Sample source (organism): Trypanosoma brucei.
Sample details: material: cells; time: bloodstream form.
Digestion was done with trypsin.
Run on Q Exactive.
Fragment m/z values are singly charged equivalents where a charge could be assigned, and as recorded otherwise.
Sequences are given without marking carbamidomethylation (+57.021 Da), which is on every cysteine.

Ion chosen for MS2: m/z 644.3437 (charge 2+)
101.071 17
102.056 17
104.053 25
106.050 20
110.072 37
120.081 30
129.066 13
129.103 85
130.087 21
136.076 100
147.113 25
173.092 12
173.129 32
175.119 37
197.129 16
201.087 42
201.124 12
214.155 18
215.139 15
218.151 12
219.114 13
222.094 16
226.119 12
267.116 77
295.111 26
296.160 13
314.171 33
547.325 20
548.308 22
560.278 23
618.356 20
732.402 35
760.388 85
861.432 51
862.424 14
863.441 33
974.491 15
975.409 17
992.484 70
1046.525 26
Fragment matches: 147.113 (y1 +K), 548.308 (y6), 760.388 (y8 +PD), 861.432 (y9 +T), 201.087 (b2 +EA), 314.171 (b3 +L), 129.103 (y1-H2O), 130.087 (y1-NH3), 296.160 (b3-H2O), 102.056 (a1), 173.092 (a2)
Matches:
1. EALITPDGGSLSK: probable
Theoretical neutral mass: 1286.6718 Da
Explained intensity: 34%
Backbone bonds with an ion: 6 of 12
Residues the ladder does not order: E1-A2, P6-D7, G8-S12